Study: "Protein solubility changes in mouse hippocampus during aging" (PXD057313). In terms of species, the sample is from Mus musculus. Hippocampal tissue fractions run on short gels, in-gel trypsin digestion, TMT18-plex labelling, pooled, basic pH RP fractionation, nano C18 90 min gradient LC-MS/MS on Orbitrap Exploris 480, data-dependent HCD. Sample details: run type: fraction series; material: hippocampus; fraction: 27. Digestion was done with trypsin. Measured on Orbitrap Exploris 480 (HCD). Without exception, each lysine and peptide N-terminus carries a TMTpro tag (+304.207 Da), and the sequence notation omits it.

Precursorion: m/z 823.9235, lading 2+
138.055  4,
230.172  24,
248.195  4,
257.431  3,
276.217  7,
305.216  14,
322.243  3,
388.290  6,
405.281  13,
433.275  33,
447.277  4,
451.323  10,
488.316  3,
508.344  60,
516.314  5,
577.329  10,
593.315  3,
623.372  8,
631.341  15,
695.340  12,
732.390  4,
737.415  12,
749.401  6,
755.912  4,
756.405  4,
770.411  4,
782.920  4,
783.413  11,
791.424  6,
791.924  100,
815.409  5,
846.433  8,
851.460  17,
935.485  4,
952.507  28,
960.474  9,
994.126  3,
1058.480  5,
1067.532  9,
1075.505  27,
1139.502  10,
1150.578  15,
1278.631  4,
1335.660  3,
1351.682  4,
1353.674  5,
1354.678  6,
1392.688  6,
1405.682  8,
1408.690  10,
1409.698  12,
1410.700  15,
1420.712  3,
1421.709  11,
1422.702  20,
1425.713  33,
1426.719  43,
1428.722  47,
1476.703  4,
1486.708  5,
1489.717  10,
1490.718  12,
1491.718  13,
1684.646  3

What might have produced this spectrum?
QM(ox)DTNNDGK
Probability: 99%

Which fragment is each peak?
305.216 -> cleaved tag, 405.281 -> a1, 433.275 -> b1, 451.323 -> y1, 508.344 -> y2, 516.314 -> b2-64, 623.372 -> y3, 631.341 -> b3-64, 695.340 -> b3, 732.390 -> b4-64, 737.415 -> y4, 791.924 -> precursor-64^2+, 815.409 -> precursor-17^2+, 846.433 -> b5-64, 851.460 -> y5, 935.485 -> y6-17, 952.507 -> y6, 960.474 -> b6-64, 1067.532 -> y7, 1075.505 -> b7-64, 1139.502 -> b7, 1150.578 -> y8-64

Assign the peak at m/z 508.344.
Identity of m/z 508.344: y2 - the last 2 residues (GK), charge 1+.

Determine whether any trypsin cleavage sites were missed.
Zero missed sites.

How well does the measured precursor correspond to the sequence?
The deviation from the calculated m/z of 823.9186 is +5.9 ppm.